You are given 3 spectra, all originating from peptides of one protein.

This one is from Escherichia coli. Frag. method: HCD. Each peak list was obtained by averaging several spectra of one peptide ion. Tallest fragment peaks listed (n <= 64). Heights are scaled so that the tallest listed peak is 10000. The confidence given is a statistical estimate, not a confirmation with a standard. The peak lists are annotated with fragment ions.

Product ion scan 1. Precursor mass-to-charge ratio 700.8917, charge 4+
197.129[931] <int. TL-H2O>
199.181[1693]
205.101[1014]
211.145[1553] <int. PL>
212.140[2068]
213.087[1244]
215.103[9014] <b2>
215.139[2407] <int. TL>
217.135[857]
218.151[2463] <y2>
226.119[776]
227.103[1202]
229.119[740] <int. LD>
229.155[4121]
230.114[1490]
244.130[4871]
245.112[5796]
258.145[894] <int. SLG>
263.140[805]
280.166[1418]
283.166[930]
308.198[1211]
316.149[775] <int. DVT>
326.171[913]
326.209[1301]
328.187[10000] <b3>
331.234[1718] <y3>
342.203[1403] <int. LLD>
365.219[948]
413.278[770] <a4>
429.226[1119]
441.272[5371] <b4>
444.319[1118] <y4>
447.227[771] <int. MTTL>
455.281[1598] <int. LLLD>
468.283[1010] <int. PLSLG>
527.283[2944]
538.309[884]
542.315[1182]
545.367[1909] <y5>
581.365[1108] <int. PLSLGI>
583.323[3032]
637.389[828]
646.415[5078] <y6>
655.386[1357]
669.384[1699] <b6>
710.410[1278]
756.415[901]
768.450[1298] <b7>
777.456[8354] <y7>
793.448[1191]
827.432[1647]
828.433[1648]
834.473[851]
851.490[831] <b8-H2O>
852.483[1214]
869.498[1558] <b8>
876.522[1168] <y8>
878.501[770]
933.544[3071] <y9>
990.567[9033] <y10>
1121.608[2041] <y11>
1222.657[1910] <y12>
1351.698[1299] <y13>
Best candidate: DVLLLDVTPLSLGIETMGGVMTTLIAK 99%

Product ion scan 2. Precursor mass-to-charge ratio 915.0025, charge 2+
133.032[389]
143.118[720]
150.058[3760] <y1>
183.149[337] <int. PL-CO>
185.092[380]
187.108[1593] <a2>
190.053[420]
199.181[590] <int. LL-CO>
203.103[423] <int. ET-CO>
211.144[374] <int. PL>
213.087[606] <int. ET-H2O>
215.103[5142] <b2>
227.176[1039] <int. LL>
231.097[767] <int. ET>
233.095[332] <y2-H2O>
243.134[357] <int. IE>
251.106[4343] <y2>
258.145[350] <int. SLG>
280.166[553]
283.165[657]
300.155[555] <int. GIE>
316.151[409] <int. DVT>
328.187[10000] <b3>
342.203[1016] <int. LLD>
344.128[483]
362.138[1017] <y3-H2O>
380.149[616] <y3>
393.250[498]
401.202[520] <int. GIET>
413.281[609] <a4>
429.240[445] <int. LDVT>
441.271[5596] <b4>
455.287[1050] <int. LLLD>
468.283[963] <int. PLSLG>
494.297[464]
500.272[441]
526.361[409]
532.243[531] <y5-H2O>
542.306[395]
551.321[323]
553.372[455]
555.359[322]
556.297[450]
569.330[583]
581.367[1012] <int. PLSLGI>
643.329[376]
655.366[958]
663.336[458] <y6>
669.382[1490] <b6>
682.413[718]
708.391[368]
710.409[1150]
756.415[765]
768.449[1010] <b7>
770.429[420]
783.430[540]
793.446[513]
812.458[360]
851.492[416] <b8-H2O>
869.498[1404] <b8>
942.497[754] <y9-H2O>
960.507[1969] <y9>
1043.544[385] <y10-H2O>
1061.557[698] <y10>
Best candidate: DVLLLDVTPLSLGIETM 99%

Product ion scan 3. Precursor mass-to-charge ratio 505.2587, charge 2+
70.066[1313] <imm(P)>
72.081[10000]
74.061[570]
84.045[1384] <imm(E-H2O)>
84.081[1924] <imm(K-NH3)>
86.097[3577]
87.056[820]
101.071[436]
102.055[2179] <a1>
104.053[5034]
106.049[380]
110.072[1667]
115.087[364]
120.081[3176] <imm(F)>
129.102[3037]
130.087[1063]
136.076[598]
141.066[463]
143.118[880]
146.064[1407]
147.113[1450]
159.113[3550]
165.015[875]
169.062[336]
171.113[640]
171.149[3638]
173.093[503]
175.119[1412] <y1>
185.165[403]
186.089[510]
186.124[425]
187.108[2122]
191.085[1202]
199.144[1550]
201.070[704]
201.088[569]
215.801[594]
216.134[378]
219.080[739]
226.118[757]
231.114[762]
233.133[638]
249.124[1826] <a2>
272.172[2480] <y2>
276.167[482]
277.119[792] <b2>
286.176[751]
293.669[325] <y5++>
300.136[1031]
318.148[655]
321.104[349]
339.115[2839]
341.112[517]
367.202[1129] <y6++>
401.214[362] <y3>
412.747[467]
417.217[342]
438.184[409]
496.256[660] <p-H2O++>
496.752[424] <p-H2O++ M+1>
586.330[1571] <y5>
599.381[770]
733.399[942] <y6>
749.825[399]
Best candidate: EFFGKEPR 99%

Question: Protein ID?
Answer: Chaperone protein DnaK (dnaK, P0A6Y8).

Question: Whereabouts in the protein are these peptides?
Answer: EFFGKEPR (355-362), DVLLLDVTPLSLGIETM (388-404), DVLLLDVTPLSLGIETMGGVMTTLIAK (388-414).

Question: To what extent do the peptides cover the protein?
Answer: 5%, that is 35 of 638 residues.